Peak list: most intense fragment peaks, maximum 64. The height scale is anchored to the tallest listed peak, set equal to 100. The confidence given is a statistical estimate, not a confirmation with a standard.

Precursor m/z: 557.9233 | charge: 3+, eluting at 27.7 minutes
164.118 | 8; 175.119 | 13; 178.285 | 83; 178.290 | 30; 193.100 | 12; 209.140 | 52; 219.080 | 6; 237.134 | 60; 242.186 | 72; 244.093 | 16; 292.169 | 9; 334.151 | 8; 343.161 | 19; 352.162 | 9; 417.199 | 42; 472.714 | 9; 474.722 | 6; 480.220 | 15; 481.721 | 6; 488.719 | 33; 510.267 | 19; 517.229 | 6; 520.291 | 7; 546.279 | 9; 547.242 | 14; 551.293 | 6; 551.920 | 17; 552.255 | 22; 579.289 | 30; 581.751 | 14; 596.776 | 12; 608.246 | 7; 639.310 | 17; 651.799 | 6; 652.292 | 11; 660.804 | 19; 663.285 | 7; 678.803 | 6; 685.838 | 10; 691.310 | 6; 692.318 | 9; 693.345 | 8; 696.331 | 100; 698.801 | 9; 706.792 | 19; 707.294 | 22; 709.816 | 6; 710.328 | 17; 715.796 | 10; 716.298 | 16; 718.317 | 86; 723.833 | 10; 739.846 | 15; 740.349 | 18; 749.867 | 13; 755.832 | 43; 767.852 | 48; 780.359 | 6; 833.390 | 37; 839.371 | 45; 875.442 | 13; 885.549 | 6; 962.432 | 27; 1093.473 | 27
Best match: HVDQVMEHGEYATR (prob. 0.99)
Mods: none; Elemental formula: C70H106N22O24S; Calculated monoisotopic mass: 1670.7471 Da; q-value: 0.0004; Source protein: Transcription-repair-coupling factor (mfd, P30958); Location: 152-165; Neutral mass: 1670.748 Da
Identified fragments: y6+ = 696.331, y12++ = 718.317, b2+ = 237.134, a2+ = 209.140, y13++ = 767.852, b7+ = 839.371, y7++ = 417.199, y7+ = 833.390, b8++ = 488.719, b5+ = 579.289, y9+ = 1093.473, y8+ = 962.432, parent-H2O+++ isotope = 552.255, y4+ = 510.267, y11++ = 660.804, internal VDQ = 343.161, y5+ = 639.310, b6+ = 710.328, parent-H2O+++ = 551.920, internal DQ = 244.093, b4+ = 480.220, y9++ = 547.242, b10++ = 581.751, y1+ = 175.119, y10++ = 596.776, y11-NH3++ = 652.292, y8-H2O++ = 472.714, b3+ = 352.162, b6-H2O+ = 692.318, b12++ = 698.801, b3-H2O+ = 334.151, b11++ = 663.285, y8++ = 481.721, y11-H2O++ = 651.799, b9++ = 517.229, a5+ = 551.293

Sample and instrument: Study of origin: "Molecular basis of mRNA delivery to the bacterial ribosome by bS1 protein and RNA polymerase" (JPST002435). The sample is from Escherichia coli. Protein cleavage by trypsin. Data acquired on Orbitrap Fusion Lumos.